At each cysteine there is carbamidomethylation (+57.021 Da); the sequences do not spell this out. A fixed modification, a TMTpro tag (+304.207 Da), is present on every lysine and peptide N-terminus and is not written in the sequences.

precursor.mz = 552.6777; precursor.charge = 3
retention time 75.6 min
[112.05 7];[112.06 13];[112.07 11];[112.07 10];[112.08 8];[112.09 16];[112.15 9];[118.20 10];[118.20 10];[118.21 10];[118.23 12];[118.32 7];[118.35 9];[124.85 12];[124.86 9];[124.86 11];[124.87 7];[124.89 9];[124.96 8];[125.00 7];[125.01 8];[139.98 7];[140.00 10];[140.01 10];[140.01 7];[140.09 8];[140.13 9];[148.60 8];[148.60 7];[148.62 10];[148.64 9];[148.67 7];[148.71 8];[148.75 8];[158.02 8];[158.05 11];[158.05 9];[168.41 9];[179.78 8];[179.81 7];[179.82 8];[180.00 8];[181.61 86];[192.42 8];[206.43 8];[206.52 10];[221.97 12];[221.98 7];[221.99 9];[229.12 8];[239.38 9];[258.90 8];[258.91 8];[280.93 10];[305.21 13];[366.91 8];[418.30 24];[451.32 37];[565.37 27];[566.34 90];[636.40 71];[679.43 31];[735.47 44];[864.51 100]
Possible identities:
* IFAVEILDK (near certain)
Mods: only the fixed ones; Chemical formula: C66[13C]14H132N12[15N]4O20; Calculated mass: 1655.0155 Da; Mass error: -2.5 ppm; Explained intensity: 44%; Bonds covered: 8 of 8; Protein match: Tudor domain-containing protein 7 (TDRD7, Q8NHU6); Order taken from the database: none
Interpreted peaks:
[112.05 7] = ?;[112.06 13] = ?;[112.07 11] = ?;[112.07 10] = ?;[112.08 8] = ?;[112.09 16] = ?;[112.15 9] = ?;[118.20 10] = ?;[118.20 10] = ?;[118.21 10] = ?;[118.23 12] = ?;[118.32 7] = ?;[118.35 9] = ?;[124.85 12] = ?;[124.86 9] = ?;[124.86 11] = ?;[124.87 7] = ?;[124.89 9] = ?;[124.96 8] = ?;[125.00 7] = ?;[125.01 8] = ?;[139.98 7] = ?;[140.00 10] = ?;[140.01 10] = ?;[140.01 7] = ?;[140.09 8] = ?;[140.13 9] = ?;[148.60 8] = ?;[148.60 7] = ?;[148.62 10] = ?;[148.64 9] = ?;[148.67 7] = ?;[148.71 8] = ?;[148.75 8] = ?;[158.02 8] = ?;[158.05 11] = ?;[158.05 9] = ?;[168.41 9] = ?;[179.78 8] = ?;[179.81 7] = ?;[179.82 8] = ?;[180.00 8] = ?;[181.61 86] = ?;[192.42 8] = ?;[206.43 8] = ?;[206.52 10] = ?;[221.97 12] = ?;[221.98 7] = ?;[221.99 9] = ?;[229.12 8] = internal VE;[239.38 9] = ?;[258.90 8] = ?;[258.91 8] = ?;[280.93 10] = ?;[305.21 13] = whole tag;[366.91 8] = ?;[418.30 24] = b1;[451.32 37] = y1;[565.37 27] = b2;[566.34 90] = y2;[636.40 71] = b3;[679.43 31] = y3;[735.47 44] = b4;[864.51 100] = b5

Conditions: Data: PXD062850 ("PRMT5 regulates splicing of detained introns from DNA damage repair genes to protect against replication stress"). The origin of the sample is Homo sapiens. Sample details: material: Merkel cell carcinoma cells. Cleavage enzyme: trypsin. The fragmentation method was HCD, and the measurements were made on Orbitrap Eclipse.